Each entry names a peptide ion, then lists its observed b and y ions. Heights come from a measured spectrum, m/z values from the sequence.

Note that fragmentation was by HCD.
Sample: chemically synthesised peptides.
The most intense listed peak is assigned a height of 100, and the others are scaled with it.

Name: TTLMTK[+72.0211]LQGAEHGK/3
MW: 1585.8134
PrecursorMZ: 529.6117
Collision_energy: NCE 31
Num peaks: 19
147.1128 28 y1
203.1026 100 b2
204.1343 36 y2
316.1867 23 b3
420.2221 17 y8^2
447.2272 8 b4
470.2358 18 y4
520.2802 41 y9^2
541.2729 18 y5
570.8040 61 y10^2
598.2944 96 y6
636.3243 62 y11^2
692.8663 26 y12^2
726.3529 74 y7
743.3901 17 y13^2
748.3909 4 b6
839.4370 58 y8
1039.5531 16 y9
1140.6007 20 y10

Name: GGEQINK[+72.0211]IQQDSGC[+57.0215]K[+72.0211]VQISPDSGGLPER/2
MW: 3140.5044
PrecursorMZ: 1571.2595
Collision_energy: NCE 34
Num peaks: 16
175.1190 21 y1
244.0928 7 b3
372.1514 16 b4
401.2143 52 y3
485.2354 11 b5
514.2984 6 y4
599.2784 7 b6
628.3413 16 y6
715.3734 61 y7
799.3945 23 b7
912.4785 9 b8
927.4531 76 y9
1014.4850 100 y10
1127.5691 17 y11
1255.6277 30 y12
1354.6962 8 y13

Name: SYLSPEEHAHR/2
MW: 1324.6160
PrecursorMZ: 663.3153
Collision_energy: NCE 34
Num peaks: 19
175.1190 14 y1
251.1026 65 b2
312.1779 10 y2
364.1867 16 b3
383.2150 9 y3
389.6832 2 y6^2
438.2096 48 y7^2
451.2187 5 b4
481.7256 27 y8^2
520.2739 20 y4
538.2676 6 y9^2
619.7993 2 y10^2
649.3165 16 y5
778.3591 10 y6
875.4119 100 y7
943.4156 2 b8
962.4438 67 y8
1075.5280 29 y9
1151.5116 1 b10

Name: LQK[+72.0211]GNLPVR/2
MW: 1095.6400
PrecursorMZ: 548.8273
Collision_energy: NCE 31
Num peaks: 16
175.1190 18 y1
242.1499 32 b2
274.1874 3 y2
371.2401 37 y3
428.2560 6 y7^2
442.2660 11 b3
484.3242 11 y4
492.2853 9 y8^2
499.2875 1 b4
598.3671 9 y5
613.3304 2 b5
655.3886 65 y6
726.4145 1 b6
823.4672 1 b7
855.5047 100 y7
983.5632 6 y8

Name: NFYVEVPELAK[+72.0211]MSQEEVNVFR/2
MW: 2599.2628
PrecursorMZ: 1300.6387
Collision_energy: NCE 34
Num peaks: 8
175.1190 100 y1
262.1186 19 b2
425.1819 30 b3
524.2504 10 b4
535.2987 6 y4
653.2930 8 b5
1107.5430 11 y9
1848.9160 12 y15

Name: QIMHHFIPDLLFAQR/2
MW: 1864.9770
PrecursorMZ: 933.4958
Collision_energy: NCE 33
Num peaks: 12
175.1190 21 y1
303.1775 3 y2
374.2146 4 y3
521.2831 6 y4
634.3671 6 y5
678.8748 12 y11^2
747.4512 35 y6
862.4781 6 y7
959.5309 100 y8
1072.6150 47 y9
1219.6833 65 y10
1356.7423 33 y11

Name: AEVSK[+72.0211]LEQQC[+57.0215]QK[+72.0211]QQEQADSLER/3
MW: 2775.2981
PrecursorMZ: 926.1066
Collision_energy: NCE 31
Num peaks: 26
175.1190 100 y1
201.0870 77 b2
300.1554 25 b3
304.1616 16 y2
387.1874 13 b4
417.2456 21 y3
479.2480 3 b8^2
504.2776 64 y4
587.3035 26 b5
619.3046 44 y5
690.3417 46 y6
700.3876 19 b6
702.3417 6 y11^2
818.4003 52 y7
829.4302 13 b7
947.4429 64 y8
957.4888 4 b8
979.9598 8 b15^2
1075.5015 58 y9
1085.5474 16 b9
1180.5371 5 b19^2
1203.5601 57 y10
1245.5780 13 b10
1373.6366 3 b11
1403.6761 21 y11
1531.7347 8 y12